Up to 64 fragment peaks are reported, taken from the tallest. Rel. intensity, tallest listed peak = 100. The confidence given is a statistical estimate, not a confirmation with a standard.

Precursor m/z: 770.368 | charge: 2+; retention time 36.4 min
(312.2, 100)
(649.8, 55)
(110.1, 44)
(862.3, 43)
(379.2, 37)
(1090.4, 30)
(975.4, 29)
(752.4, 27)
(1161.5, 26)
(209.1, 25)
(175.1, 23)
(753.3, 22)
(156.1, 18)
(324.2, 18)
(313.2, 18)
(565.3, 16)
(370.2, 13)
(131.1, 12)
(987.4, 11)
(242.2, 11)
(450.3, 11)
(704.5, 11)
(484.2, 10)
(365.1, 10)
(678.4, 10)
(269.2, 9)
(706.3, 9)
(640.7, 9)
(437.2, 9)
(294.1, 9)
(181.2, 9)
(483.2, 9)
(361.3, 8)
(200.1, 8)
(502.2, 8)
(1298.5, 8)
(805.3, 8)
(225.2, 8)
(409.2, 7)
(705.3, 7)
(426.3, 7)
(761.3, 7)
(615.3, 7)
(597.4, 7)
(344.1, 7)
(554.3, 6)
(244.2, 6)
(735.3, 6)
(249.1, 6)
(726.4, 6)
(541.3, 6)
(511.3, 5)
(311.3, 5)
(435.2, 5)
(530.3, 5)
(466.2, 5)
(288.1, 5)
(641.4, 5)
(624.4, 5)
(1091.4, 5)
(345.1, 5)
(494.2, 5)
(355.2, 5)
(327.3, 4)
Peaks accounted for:
175.1  y1 +R
312.2  y2 +H
541.3  y4 +ND
805.3  y6 +TY
862.3  y7 +G
975.4  y8 +I
1090.4  y9 +D
1161.5  y10 +A
1298.5  y11 +H
649.8  y11 2+
242.2  b2 +LQ
379.2  b3 +H
450.3  b4 +A
565.3  b5 +D
678.4  b6 +I
735.3  b7 +G
294.1  y2-H2O
409.2  y3-H2O
640.7  y11-H2O 2+
225.2  b2-NH3
361.3  b3-H2O
761.3  parent-H2O 2+
110.1  imm H
1091.4  y9 13C
Top hit: LQHADIGTYNDHR, probability 99%
Formula: C65H98N22O22
Calculated mass: 1538.7226 Da
Explained intensity: 58%
Backbone bonds with an ion: 9 of 12
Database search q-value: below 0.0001
Observed mass: 1538.721 Da
Order taken from the database: L1-Q2, T8-Y9, N10-D11

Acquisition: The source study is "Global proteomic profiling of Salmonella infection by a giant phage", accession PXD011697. Organism: Salmonella phage SPN3US. Recorded for this sample: material: cells; medium: M9CA medium with glucose. The protease here was trypsin. Spectra were acquired on Orbitrap Fusion Lumos. Fragments were measured at unit resolution, so match them within 0.5 m/z.